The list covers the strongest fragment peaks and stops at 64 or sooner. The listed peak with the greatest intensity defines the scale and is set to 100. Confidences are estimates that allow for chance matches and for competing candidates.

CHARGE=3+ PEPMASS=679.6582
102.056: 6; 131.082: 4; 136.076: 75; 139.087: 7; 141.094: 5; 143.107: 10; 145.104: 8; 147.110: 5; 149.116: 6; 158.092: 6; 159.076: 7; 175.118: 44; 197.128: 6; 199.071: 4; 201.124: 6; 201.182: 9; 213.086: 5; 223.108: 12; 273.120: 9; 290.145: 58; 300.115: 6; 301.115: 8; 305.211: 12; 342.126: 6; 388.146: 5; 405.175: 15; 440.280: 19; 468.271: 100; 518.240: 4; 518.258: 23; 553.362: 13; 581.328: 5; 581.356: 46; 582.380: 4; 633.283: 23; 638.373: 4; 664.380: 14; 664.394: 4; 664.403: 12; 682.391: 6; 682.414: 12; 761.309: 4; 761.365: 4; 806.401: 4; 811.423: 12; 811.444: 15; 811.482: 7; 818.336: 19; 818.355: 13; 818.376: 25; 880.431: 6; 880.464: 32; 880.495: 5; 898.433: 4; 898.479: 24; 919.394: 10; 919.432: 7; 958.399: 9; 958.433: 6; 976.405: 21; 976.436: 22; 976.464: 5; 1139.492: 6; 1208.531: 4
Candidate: [iTRAQ8plex]-YLTESYGTGQDIDDR - 0.99
PTMs: an iTRAQ 8-plex tag on the N-terminus
Calculated monoisotopic mass: 2035.9641 Da
Mass error: -5.6 ppm
Matched intensity: 69%
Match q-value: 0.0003
Source protein: Unconventional myosin-VI (MYO6, A0ABI7XDY8)
Position in protein: 167-181
Taxon: Felis catus
Observed mass: 2035.953 Da
Residues whose order the peaks leave open: G9-Q10
Assignments:
102.056: 6 <immonium E>; 131.082: 4 <int(GT-CO)>; 136.076: 75 <immonium Y>; 139.087: 7 <unknown>; 141.094: 5 <unknown>; 143.107: 10 <unknown>; 145.104: 8 <unknown>; 147.110: 5 <unknown>; 149.116: 6 <unknown>; 158.092: 6 <y1-NH3>; 159.076: 7 <int(GT)>; 175.118: 44 <y1>; 197.128: 6 <unknown>; 199.071: 4 <unknown>; 201.124: 6 <unknown>; 201.182: 9 <unknown>; 213.086: 5 <unknown>; 223.108: 12 <unknown>; 273.120: 9 <y2-NH3>; 290.145: 58 <y2>; 300.115: 6 <unknown>; 301.115: 8 <int(GQD)>; 305.211: 12 <whole tag>; 342.126: 6 <unknown>; 388.146: 5 <y3-NH3>; 405.175: 15 <y3>; 440.280: 19 <a1>; 468.271: 100 <b1>; 518.240: 4 <unknown>; 518.258: 23 <y4>; 553.362: 13 <a2>; 581.328: 5 <unknown>; 581.356: 46 <b2>; 582.380: 4 <unknown>; 633.283: 23 <y5>; 638.373: 4 <unknown>; 664.380: 14 <unknown>; 664.394: 4 <b3-H2O>; 664.403: 12 <unknown>; 682.391: 6 <unknown>; 682.414: 12 <b3>; 761.309: 4 <unknown>; 761.365: 4 <unknown>; 806.401: 4 <unknown>; 811.423: 12 <unknown>; 811.444: 15 <b4>; 811.482: 7 <unknown>; 818.336: 19 <unknown>; 818.355: 13 <y7>; 818.376: 25 <unknown>; 880.431: 6 <unknown>; 880.464: 32 <b5-H2O>; 880.495: 5 <unknown>; 898.433: 4 <unknown>; 898.479: 24 <b5>; 919.394: 10 <y8>; 919.432: 7 <unknown>; 958.399: 9 <unknown>; 958.433: 6 <y9-H2O>; 976.405: 21 <unknown>; 976.436: 22 <y9>; 976.464: 5 <unknown>; 1139.492: 6 <y10>; 1208.531: 4 <y11-H2O>

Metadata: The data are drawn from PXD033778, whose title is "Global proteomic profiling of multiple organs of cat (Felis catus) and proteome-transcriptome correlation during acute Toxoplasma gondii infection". The specimen is from Felis catus. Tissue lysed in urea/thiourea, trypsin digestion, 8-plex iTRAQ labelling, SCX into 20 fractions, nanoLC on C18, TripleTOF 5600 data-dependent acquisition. Experimental condition: time: 7 days post-infection. Proteins were digested with trypsin. Instrument of acquisition: TripleTOF 5600.